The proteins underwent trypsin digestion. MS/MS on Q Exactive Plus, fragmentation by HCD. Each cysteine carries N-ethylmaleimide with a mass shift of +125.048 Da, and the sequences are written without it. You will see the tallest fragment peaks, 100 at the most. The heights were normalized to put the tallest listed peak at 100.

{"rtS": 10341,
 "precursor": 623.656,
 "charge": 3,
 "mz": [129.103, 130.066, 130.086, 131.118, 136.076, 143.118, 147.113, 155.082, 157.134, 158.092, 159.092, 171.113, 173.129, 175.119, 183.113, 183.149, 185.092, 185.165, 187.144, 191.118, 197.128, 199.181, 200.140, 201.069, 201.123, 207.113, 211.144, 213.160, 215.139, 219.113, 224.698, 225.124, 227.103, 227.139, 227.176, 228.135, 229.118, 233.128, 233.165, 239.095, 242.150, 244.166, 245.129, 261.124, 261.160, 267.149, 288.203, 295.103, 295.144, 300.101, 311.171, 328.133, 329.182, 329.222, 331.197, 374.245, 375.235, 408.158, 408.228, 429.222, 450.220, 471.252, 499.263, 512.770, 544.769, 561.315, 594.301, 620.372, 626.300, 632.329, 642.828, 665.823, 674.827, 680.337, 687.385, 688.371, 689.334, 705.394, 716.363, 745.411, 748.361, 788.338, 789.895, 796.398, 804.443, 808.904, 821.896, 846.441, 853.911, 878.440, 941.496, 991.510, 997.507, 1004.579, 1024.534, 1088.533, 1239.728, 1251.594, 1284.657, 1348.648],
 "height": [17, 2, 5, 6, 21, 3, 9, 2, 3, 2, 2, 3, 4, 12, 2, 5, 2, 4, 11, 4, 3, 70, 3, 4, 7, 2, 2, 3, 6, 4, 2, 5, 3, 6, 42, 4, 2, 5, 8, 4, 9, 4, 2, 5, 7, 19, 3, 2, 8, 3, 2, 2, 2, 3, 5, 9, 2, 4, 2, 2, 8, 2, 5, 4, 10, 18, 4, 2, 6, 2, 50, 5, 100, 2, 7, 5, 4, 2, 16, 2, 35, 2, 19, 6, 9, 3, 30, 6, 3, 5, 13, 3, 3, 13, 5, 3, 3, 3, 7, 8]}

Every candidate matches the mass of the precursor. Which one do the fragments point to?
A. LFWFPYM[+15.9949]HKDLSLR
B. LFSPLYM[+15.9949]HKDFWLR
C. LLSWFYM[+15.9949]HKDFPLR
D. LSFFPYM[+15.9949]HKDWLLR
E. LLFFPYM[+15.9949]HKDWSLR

Result: E, LLFFPYM[+15.9949]HKDWSLR.

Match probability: 0.99
Peaks accounted for: 136.076 = Y immonium; 158.092 = y1-NH3; 159.092 = W immonium; 173.129 = int(SL-CO); 175.119 = y1; 183.113 = int(SL-H2O); 199.181 = a2; 201.123 = int(SL); 227.176 = b2; 233.128 = int(PY-CO); 233.165 = int(LF-CO); 245.129 = int(FP); 261.124 = int(PY); 261.160 = int(LF); 267.149 = int(FF-CO); 288.203 = y2; 295.144 = int(FF); 374.245 = b3; 375.235 = y3; 408.158 = int(PYM[+15.9949]); 408.228 = int(LFF); 471.252 = y7^2; 512.770 = y8-CH4SO^2; 544.769 = y8^2; 561.315 = y4; 594.301 = y9-CH4SO^2; 626.300 = y9^2; 642.828 = y10-CH4SO^2; 665.823 = y10-H2O^2; 674.827 = y10^2; 716.363 = y11-CH4SO^2; 748.361 = y11^2; 788.338 = int(PYM[+15.9949]HKD); 789.895 = y12-CH4SO^2; 804.443 = y6; 821.896 = y12^2; 846.441 = y13-CH4SO^2; 878.440 = y13^2; 941.496 = y7; 1024.534 = y8-CH4SO; 1088.533 = y8; 1251.594 = y9; 1284.657 = y10-CH4SO; 1348.648 = y10